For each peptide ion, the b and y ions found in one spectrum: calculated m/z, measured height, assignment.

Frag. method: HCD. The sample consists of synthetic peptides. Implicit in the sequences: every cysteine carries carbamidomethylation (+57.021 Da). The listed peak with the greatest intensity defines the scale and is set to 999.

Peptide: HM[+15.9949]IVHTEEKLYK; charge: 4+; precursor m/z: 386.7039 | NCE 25
147.113 828 y1
212.134 286 y3++
276.181 147 y4++
285.102 257 b2
304.168 133 y7+++
310.176 999 y2
317.660 382 b5++
340.703 360 y5++
349.854 245 y8+++
368.184 230 b6++
374.518 49 b9+++
382.877 62 y9+++
398.186 439 b3
405.224 35 y6++
412.213 135 b10+++
420.571 69 y10+++
423.260 699 y3
432.705 580 b7++
455.748 639 y7++
466.568 263 b11+++
469.583 71 y11+++
497.227 326 b8++
497.254 266 b4
524.277 680 y8++
551.355 99 y4
561.274 294 b9++
573.811 123 y9++
617.816 61 b10++
634.313 112 b5
680.398 132 y5
809.440 107 y6
864.403 32 b7
910.488 78 y7
993.446 46 b8

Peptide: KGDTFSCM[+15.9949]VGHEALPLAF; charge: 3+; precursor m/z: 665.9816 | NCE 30
166.086 999 y1
186.124 11 b2
237.123 322 y2
301.151 20 b3
402.198 6 b4
447.260 56 y4
477.756 133 y9++
618.760 50 b11++
683.282 175 b12++
718.800 587 b13++
775.342 879 b14++
823.869 131 b15++
848.397 28 y15++
880.411 163 b16++
915.929 61 b17++
954.504 46 y9
1042.433 10 b9
1099.455 10 b10
1436.593 10 b13
1549.677 11 b14

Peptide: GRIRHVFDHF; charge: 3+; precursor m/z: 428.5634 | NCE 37
166.086 588 y1
214.130 79 b2
242.161 41 b4++
303.145 75 y2
310.691 51 b5++
360.225 86 b6++
418.172 33 y3
433.759 125 b7++
491.272 999 b8++

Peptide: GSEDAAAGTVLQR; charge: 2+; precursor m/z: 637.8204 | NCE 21
145.061 23 b2
175.119 82 y1
274.103 35 b3
303.178 120 y2
389.130 113 b4
408.240 4 y8++
416.262 179 y3
443.759 8 y9++
460.167 275 b5
501.272 11 y10++
515.330 133 y4
531.205 317 b6
565.794 72 y11++
602.242 393 b7
609.310 8 y12++
616.378 151 y5
659.263 73 b8
673.399 999 y6
744.436 801 y7
760.311 50 b9
815.473 576 y8
859.379 38 b10
886.510 153 y9
972.463 34 b11
1001.537 122 y10
1100.522 32 b12
1130.580 7 y11

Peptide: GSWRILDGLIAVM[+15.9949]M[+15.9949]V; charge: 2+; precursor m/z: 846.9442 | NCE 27
265.122 543 y2
412.157 999 y3
511.225 212 y4
582.263 297 y5
591.835 91 b11++
641.369 218 b12++
695.347 133 y6
713.409 120 b6
714.887 123 b13++
788.405 104 b14++
808.431 123 y7
828.436 266 b7
885.458 72 b8
998.542 262 b9
1111.626 807 b10
1182.663 494 b11
1281.731 789 b12
1428.767 203 b13

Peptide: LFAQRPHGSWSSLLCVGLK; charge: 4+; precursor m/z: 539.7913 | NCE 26
147.113 141 y1
260.197 24 y2
261.160 34 b2
288.662 45 y5++
317.218 113 y3
345.204 186 y6++
401.746 43 y7++
416.287 202 y4
454.248 91 b8++
576.317 999 y5
590.804 175 b10++
632.989 66 b17+++
634.320 197 b11++
677.836 648 b12++
689.401 885 y6
734.378 415 b13++
790.920 128 b14++
802.486 145 y7

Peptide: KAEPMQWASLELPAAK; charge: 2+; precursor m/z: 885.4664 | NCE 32
147.113 140 y1
200.139 110 b2
218.150 250 y2
289.187 70 y3
329.182 313 b3
386.240 999 y4
471.729 12 b8++
499.324 219 y5
515.245 44 b9++
557.275 45 b5
571.787 15 b10++
628.366 92 y6
636.308 62 b11++
685.334 94 b6
692.850 18 b12++
721.379 69 y13++
741.451 47 y7
785.900 14 y14++
828.483 146 y8
871.413 77 b7
899.520 191 y9
942.450 76 b8
1029.482 68 b9
1085.599 163 y10
1142.566 61 b10
1213.658 57 y11
1271.609 199 b11
1344.698 34 y12
1384.693 221 b12
1441.751 222 y13
1552.783 29 b14
1570.793 18 y14
1623.820 20 b15
1641.830 32 y15

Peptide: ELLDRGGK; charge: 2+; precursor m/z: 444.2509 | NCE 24
147.113 999 y1
204.134 123 y2
243.134 360 b2
323.188 185 y6++
379.730 692 y7++
417.257 301 y4
532.284 637 y5
627.346 87 b5
645.368 889 y6
741.389 151 b7

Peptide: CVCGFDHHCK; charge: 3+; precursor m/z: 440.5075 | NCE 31
147.113 224 y1
260.106 272 b2
291.134 267 y4++
307.143 515 y2
348.648 63 y5++
422.182 104 y6++
444.202 449 y3
450.693 344 y7++
530.708 999 y8++
580.242 142 y9++
581.261 267 y4
696.288 195 y5
843.357 98 y6
900.378 183 y7